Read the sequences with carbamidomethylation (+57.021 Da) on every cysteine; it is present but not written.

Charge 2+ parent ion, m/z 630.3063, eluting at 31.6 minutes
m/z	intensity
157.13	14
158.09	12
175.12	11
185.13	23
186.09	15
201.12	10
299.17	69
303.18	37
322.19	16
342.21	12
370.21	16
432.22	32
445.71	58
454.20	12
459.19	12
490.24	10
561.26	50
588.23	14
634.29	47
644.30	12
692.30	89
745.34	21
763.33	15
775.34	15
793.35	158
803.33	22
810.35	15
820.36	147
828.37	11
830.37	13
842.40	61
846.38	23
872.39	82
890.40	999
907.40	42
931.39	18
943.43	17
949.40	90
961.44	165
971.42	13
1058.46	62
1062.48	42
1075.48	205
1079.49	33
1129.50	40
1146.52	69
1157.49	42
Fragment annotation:
* 175.12 = y1 +R
* 303.18 = y2 +Q
* 432.22 = y3 +E
* 561.26 = y4 +E
* 692.30 = y5 +M
* 793.35 = y6 +T
* 890.40 = y7 +P
* 445.71 = y7^2
* 961.44 = y8 +A
* 1075.48 = y9 +N
* 1146.52 = y10 +A
* 185.13 = b2 +LA
* 299.17 = b3 +N
* 370.21 = b4 +A
* 158.09 = y1-NH3
* 775.34 = y6-H2O
* 872.39 = y7-H2O
* 943.43 = y8-H2O
* 1058.46 = y9-NH3
* 1129.50 = y10-NH3
* 157.13 = a2
* 342.21 = a4
* 186.09 = internal AN
* 459.19 = internal PTME
* 588.23 = internal PTMEE
Peptide: LANAPTMEEQR, 99%
Calculated mass: 1258.5976 Da
Precursor mass error: +0.4 ppm
Bond coverage: 10 of 10
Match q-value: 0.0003
Protein match: Betaine lipid synthase (BTA1, Q6DN05)
Protein positions: 437-447
Measured neutral mass: 1258.598 Da

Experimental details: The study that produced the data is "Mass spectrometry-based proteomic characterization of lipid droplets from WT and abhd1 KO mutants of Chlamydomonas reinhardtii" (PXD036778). Organism(s): Chlamydomonas reinhardtii. The sample: material: isolated lipid droplets; treatment: nitrogen starvation; genotype: wild type. Digestion was done with trypsin. The experiment used Q Exactive HF as its mass spectrometer.